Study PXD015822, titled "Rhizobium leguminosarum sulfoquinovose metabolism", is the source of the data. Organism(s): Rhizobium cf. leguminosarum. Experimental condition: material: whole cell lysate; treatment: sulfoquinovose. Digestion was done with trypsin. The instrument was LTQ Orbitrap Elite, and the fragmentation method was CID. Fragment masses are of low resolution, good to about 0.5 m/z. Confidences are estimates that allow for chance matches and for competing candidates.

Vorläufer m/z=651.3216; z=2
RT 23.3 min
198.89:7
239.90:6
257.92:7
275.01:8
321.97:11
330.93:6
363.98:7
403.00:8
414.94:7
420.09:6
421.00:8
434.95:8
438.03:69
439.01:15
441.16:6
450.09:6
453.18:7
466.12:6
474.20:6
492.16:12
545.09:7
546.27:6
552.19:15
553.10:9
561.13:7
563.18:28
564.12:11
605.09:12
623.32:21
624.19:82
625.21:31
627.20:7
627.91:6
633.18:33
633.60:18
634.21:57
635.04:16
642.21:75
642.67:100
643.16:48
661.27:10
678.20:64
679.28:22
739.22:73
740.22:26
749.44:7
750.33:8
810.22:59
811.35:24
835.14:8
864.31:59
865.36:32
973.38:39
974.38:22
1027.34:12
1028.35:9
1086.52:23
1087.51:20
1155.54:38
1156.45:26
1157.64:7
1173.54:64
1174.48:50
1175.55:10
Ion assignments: y2 275.01, y3 438.03, y5 624.19, y6 739.22, y7 810.22, y8 973.38, y9 1086.52, y10 1173.54, b4 492.16, b5 563.18, b6 678.20, b7 749.44, b8 864.31, b9 1027.34, b10 1155.54, y3-18 420.09, b2-17 198.89, b4-18 474.20, b5-18 545.09, b6-17 661.27, precursor-18^2 642.67, y3 iso1 439.01, b5 iso1 564.12, y5 iso1 625.21, b6 iso1 679.28, y6 iso1 740.22, y7 iso1 811.35, b8 iso1 865.36, y8 iso1 974.38, b9 iso1 1028.35, y10 iso1 1174.48
Ranked matches: {"KSLYAN[Deamidated]ADYQK": "99%"}
Modified residues: deamidation on N6
Chemical formula: C58H88N14O20
Monoisotopic mass: 1300.6299 Da
Error: -1.0 ppm
Intensity explained: 67%
Precursor neutral mass: 1300.629 Da